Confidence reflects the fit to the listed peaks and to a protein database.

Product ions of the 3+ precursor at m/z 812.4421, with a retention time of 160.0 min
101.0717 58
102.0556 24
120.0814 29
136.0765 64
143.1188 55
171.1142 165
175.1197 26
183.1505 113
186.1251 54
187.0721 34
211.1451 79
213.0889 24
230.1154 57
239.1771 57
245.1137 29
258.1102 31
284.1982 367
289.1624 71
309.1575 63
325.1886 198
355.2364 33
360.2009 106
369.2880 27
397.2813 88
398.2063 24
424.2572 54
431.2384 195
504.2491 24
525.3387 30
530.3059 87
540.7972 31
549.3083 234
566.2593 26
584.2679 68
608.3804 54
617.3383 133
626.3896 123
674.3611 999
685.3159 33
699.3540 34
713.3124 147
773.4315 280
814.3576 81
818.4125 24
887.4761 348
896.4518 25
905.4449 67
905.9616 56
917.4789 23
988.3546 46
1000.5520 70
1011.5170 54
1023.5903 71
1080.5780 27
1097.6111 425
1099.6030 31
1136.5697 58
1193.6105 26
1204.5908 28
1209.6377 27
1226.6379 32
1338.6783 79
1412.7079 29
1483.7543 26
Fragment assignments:
y1 +R 175.1197
y3 +GG 289.1624
y4 +A 360.2009
y5 +A 431.2384
y6 +V 530.3059
y7 +S 617.3383
y8 +G 674.3611
y9 +V 773.4315
y10 +N 887.4761
y11 +L 1000.5520
y12 +P 1097.6111
y12^2+ 549.3083
y13 +E 1226.6379
y15 +GE 1412.7079
y16 +A 1483.7543
b2 +AV 171.1142
b3 +L 284.1982
b4 +L 397.2813
b5 +Q 525.3387
b6 +T 626.3896
b10 1023.5903
b12 +GE 1209.6377
b13 +E 1338.6783
y12-NH3 1080.5780
y12-NH3^2+ 540.7972
y19-H2O^2+ 896.4518
b6-H2O 608.3804
a2 143.1188
a4 369.2880
internal PL-CO 183.1505
internal GE 187.0721
internal PL 211.1451
internal QT 230.1154
internal AGE 258.1102
internal PLN 325.1886
internal LLQ 355.2364
internal PTQA 398.2063
internal PLNV 424.2572
internal PTQAGE 584.2679
imm. Q 101.0717
imm. E 102.0556
Top hit: AVLLQTPTQAGEEPLNVGSVAAGGR
Estimated confidence: very strong, 99%
Mods: none
Molecular formula: C104H175N31O36
Mass error: +9.4 ppm
Share of listed intensity explained: 82%
Bond coverage: 19 of 24
Order not fixed by the main ion series: A1-V2, P7-Q9, G11-E12

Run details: Sample organism: Homo sapiens. Experimental condition: method: Q Exactive, LC-MS/MS. Fragmentation by HCD.